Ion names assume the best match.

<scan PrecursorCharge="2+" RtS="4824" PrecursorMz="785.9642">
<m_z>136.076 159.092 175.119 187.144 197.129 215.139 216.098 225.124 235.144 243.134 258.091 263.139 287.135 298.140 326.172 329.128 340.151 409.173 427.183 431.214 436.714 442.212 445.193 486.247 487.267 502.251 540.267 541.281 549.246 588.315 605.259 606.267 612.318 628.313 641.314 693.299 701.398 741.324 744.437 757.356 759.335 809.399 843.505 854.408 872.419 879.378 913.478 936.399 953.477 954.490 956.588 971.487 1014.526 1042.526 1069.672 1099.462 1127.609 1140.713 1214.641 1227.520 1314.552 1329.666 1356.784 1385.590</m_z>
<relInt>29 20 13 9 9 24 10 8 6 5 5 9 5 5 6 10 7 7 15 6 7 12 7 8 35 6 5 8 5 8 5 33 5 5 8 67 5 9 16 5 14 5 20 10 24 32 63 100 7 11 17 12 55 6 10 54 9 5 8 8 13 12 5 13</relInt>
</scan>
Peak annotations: 175.119 [y1]; 187.144 [a2]; 197.129 [b2-18]; 215.139 [b2]; 431.214 [b4]; 502.251 [b5]; 744.437 [y6]; 843.505 [y7]; 956.588 [y8]; 1069.672 [y9]; 1140.713 [y10]; 1356.784 [y12]
Best match: ITSEALLVTQQLVR (very likely)
PTMs: none | Calculated monoisotopic mass: 1569.9090 Da | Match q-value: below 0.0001 | Measured neutral mass: 1569.914 Da
Likely also present: LTESPC(cam)ALVASQYGWSGNMER, charge 3, m/z 786.03; its peaks: 549.246 [y4]; 606.267 [y5]; 693.299 [y6]; 759.335 [b7]; 872.419 [b8]; 879.378 [y7]; 936.399 [y8]; 971.487 [b9]; 1042.526 [b10]; 1099.462 [y9]; 1227.520 [y10]; 1314.552 [y11]; 1385.590 [y12]

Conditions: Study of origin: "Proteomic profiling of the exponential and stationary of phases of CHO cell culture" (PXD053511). Sample organism: Cricetulus griseus. Proteins were cut into peptides with trypsin. Recorded with HCD fragmentation (instrument: Orbitrap Eclipse).